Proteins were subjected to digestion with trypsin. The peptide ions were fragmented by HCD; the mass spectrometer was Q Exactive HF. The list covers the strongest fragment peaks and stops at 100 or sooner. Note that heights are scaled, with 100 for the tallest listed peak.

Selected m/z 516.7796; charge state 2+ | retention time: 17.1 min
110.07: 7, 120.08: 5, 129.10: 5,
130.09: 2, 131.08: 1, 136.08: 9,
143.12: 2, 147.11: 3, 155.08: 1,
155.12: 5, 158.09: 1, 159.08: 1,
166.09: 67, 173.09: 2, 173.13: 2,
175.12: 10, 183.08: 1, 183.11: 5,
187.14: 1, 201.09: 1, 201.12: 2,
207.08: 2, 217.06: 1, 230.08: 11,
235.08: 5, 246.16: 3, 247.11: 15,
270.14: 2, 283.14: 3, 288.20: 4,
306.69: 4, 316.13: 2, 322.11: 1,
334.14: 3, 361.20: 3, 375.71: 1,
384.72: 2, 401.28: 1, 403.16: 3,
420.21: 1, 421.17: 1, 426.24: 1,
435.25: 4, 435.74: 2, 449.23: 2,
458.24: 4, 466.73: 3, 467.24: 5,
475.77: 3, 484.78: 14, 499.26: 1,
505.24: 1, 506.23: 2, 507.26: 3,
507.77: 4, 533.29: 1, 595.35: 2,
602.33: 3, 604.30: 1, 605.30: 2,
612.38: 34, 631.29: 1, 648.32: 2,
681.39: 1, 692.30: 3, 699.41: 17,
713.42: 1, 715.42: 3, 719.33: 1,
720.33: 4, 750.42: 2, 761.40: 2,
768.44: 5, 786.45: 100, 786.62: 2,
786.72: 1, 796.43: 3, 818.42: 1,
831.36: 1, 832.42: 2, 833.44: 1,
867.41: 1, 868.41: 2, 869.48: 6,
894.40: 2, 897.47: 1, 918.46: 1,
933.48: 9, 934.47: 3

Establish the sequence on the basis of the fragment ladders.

The precursor at m/z 516.7796 with charge 2+ has a neutral mass of 1031.545 Da.

y series, C-terminal end first, starting from the mass of water plus a proton (19.018):
y1 175.12: +156.10 = R
y2 288.20: +113.08 = L/I
y3 401.28: +113.08 = L/I
y5 612.38: +211.10 = possibly N + P
y6 699.41: +87.03 = S
y7 786.45: +87.04 = S
y8 933.48: +147.03 = M(+15.99)
The whole peptide (MH+) lies 99.07 above the last y ion, matching V

b-ion series, N-terminus onward, starting at 1.007 (a proton):
b2 247.11: +246.10 = possibly M(+15.99) + V
b3 334.14: +87.03 = S
b4 421.17: +87.03 = S

That gives VM(+15.99)SS[211.10]LLR; these steps do not settle the rest. L = Leu or Ile.

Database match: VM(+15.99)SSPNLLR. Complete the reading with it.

211.10: PN, 211.096 by calculation
Total: 1031.543 Da calculated, 1031.545 Da from the precursor.

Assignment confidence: 99%
Assigned peaks: y1-NH3 at 158.09; y1 at 175.12; b2-CH4SO at 183.11; internal M(+15.99)S-CO at 207.08; internal M(+15.99)S-H2O at 217.06; internal M(+15.99)S at 235.08; b2 at 247.11; b3-CH4SO at 270.14; y2 at 288.20; y5++ at 306.69; b3-H2O at 316.13; internal M(+15.99)SS at 322.11; b3 at 334.14; y7-H2O++ at 384.72; y3 at 401.28; b4-H2O at 403.16; b4 at 421.17; y8-CH4SO++ at 435.25; y8-H2O++ at 458.24; y8++ at 467.24; precursor-CH4SO++ at 484.78; precursor-H2O++ at 507.77; y5-NH3 at 595.35; y5 at 612.38; y6 at 699.41; y7-H2O at 768.44; y7 at 786.45; y8-CH4SO at 869.48; y8 at 933.48